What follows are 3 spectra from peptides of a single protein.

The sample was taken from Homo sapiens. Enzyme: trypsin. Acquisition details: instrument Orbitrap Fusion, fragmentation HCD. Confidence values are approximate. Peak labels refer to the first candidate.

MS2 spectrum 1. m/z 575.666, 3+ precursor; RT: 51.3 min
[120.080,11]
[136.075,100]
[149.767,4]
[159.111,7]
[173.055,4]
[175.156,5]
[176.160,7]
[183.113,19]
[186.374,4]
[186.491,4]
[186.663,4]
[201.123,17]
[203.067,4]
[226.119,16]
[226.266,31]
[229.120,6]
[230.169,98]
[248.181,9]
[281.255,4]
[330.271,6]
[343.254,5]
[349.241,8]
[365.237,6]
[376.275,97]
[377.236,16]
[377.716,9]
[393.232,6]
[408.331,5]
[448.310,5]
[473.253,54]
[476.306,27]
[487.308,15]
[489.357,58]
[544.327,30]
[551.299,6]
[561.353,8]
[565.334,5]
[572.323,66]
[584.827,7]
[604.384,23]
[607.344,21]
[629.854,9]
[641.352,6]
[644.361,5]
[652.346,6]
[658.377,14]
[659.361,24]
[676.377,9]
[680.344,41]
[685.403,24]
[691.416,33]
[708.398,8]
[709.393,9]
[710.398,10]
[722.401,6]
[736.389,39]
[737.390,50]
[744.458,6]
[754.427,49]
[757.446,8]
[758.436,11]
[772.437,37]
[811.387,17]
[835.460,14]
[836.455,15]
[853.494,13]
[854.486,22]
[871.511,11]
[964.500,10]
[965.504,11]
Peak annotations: {"136.08": "Y immonium", "173.06": "internal GD", "183.11": "internal IS-H2O", "201.12": "internal IS", "203.07": "internal SD", "229.12": "internal DI", "230.17": "whole tag", "376.28": "y1", "473.25": "b3", "489.36": "y2", "544.33": "a4", "572.32": "b4", "604.38": "y3", "685.40": "b5", "691.42": "y4", "754.43": "b6-H2O", "772.44": "b6", "853.49": "b7-H2O", "854.49": "y5", "871.51": "b7"}
Call: (+229.16)-AGDVISVYSDIK(+229.16)
Confidence in the match: confident
Other possibilities: nothing close

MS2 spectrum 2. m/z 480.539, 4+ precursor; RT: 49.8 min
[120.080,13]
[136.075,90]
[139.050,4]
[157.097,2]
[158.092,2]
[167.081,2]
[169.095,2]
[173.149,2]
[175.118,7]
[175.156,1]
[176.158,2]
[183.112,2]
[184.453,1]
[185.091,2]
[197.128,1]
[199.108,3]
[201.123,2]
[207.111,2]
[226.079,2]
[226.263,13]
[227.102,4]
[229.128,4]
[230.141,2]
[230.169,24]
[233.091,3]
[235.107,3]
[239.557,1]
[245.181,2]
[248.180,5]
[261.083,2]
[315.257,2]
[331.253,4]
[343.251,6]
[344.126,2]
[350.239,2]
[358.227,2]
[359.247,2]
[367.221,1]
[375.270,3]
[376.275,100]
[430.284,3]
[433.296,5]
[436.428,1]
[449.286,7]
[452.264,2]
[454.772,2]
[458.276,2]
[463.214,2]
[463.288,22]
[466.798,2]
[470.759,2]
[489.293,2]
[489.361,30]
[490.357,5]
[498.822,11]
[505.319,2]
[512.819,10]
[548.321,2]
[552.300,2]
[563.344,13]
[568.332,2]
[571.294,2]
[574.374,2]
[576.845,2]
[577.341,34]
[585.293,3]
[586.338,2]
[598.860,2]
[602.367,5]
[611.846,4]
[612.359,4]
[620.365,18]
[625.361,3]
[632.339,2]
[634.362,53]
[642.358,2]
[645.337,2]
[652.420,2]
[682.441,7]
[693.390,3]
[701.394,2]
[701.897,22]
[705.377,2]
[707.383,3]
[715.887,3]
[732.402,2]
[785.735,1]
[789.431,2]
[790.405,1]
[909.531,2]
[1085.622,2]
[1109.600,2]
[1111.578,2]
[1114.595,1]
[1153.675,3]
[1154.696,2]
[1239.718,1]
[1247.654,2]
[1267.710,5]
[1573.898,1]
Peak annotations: {"136.08": "Y immonium", "183.11": "internal SL-H2O", "199.11": "internal PE-CO", "201.12": "internal SL", "227.10": "internal PE", "230.17": "whole tag", "245.18": "y2 2+", "315.26": "a1", "343.25": "b1", "350.24": "b4 2+", "359.25": "y1-NH3", "376.28": "y1", "430.28": "b2", "454.77": "b6-NH3 2+", "463.29": "b6 2+", "489.36": "y2", "512.82": "b7 2+", "568.33": "b8-H2O 2+", "577.34": "b8 2+", "625.36": "b9-H2O 2+", "634.36": "b9 2+", "652.42": "y3", "682.44": "b4-NH3", "707.38": "b10-NH3 2+", "715.89": "b10 2+", "1153.68": "b8", "1239.72": "a9", "1267.71": "b9"}
Call: (+229.16)-ISLRPEVENYLK(+229.16)
Confidence in the match: confident
Other possibilities: nothing close

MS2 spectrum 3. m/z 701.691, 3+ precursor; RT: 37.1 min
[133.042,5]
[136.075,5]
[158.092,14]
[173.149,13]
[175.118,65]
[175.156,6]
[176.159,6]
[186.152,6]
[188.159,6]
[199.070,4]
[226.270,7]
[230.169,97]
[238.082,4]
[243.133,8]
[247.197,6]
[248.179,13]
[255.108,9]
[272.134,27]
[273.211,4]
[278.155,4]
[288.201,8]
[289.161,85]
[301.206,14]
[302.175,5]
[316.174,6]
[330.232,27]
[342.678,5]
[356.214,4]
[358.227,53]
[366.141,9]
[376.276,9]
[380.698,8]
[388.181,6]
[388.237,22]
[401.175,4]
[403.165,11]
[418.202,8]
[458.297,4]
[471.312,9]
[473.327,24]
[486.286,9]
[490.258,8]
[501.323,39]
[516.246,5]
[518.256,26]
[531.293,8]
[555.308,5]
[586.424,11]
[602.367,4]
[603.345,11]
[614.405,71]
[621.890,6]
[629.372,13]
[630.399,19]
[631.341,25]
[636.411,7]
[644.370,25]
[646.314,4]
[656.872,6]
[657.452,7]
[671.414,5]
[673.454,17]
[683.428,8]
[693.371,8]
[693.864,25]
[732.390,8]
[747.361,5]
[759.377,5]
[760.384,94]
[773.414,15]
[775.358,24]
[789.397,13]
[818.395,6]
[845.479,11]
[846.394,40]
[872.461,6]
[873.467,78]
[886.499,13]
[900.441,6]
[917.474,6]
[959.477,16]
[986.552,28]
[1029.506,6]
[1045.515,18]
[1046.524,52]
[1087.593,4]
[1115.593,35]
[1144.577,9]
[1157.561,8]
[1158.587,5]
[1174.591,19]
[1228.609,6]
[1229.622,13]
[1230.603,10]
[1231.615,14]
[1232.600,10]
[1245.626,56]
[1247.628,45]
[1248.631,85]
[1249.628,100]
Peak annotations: {"133.04": "C(cam) immonium", "158.09": "y1-NH3", "175.12": "y1", "230.17": "whole tag", "288.20": "y2", "330.23": "a1", "358.23": "b1", "486.29": "b2", "629.37": "y6", "646.31": "b3", "747.36": "a4", "775.36": "b4", "789.40": "y7", "818.40": "a5", "846.39": "b5", "900.44": "y8-NH3", "959.48": "b6", "1045.52": "y10", "1144.58": "y11"}
Call: (+229.16)-QQC(+57.02)EAIVGAQC(+57.02)GNAVLR
Confidence in the match: confident
Other possibilities: nothing close

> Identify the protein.
tRNA (cytosine(72)-C(5))-methyltransferase NSUN6 (NSUN6, Q8TEA1).

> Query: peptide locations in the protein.
ISLRPEVENYLK (7-18), QQCEAIVGAQCGNAVLR (110-126), AGDVISVYSDIK (144-155).

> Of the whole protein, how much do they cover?
The peptides cover 41 of the 469 residues, i.e. 9%.